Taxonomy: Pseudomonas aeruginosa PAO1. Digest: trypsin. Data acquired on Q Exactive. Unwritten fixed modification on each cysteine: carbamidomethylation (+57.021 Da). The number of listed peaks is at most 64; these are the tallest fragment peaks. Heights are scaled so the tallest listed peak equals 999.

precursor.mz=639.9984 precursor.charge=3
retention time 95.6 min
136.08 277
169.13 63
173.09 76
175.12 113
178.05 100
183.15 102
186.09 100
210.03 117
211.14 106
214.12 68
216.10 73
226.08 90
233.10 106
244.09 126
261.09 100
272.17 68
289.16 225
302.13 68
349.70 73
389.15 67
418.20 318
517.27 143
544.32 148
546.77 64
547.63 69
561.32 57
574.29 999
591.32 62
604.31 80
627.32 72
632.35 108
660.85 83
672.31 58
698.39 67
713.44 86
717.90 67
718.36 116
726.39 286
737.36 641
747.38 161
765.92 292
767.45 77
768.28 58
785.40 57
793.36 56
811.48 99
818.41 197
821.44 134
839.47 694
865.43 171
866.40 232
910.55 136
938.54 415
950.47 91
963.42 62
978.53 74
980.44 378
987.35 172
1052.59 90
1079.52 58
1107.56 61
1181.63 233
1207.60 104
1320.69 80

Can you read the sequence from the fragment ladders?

Converting the precursor at m/z 639.9984 (3+) to neutral mass gives 1916.973 Da.

The y series goes from the C-terminus, and its starting value is water plus a proton (19.018):
y1 175.12: +156.10 = R
y? 289.16: +114.04 = a mass that would fit N, or G + G
y? 418.20: +129.04 = E
y? 517.27: +99.07 = V
y? 574.29: +57.02 = G
y? 737.36: +163.07 = Y
y? 866.40: +129.04 = E
y? 980.44: +114.04 = N
y? 1079.52: +99.08 = V
From the final y ion to the whole peptide (MH+): 838.46 = a gap, not read here

Beginning at a proton (1.007), read the b ions from the N-terminus:
b2 186.09: +185.08 = possibly A + N, or G + Q
b? 627.32: +441.23 = a gap, not read here
b? 726.39: +99.07 = V
b? 839.47: +113.08 = L/I
b? 938.54: +99.07 = V
b? 1052.59: +114.05 = N
b? 1181.63: +129.04 = E

Result: (185.08 Da)(441.23 Da)VLVNEYGVE(114.04 Da)R, incomplete where a mass is shown. Leu and Ile weigh the same, so both are written L.

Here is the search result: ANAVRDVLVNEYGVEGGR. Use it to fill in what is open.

- AN: calculated 185.080, observed 185.08
- AVRD: calculated 441.234, observed 441.23
- GG: calculated 114.043, observed 114.04
Its calculated mass is 1916.970 Da, and the precursor gives 1916.973.

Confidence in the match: near certain, 99%
Peaks accounted for:
574.29,y6
839.47,b8
737.36,y7
938.54,b9
980.44,y9
418.20,y4
726.39,b7
136.08,immonium Y
1181.63,b11
866.40,y8
289.16,y3
517.27,y5
910.55,a9
244.09,internal NE
175.12,y1
186.09,b2
811.48,a8
1052.59,b10
226.08,internal NE-H2O
216.10,internal NE-CO
627.32,b6
214.12,internal VN
698.39,a7
963.42,y9-NH3
591.32,b11^2+
1079.52,y10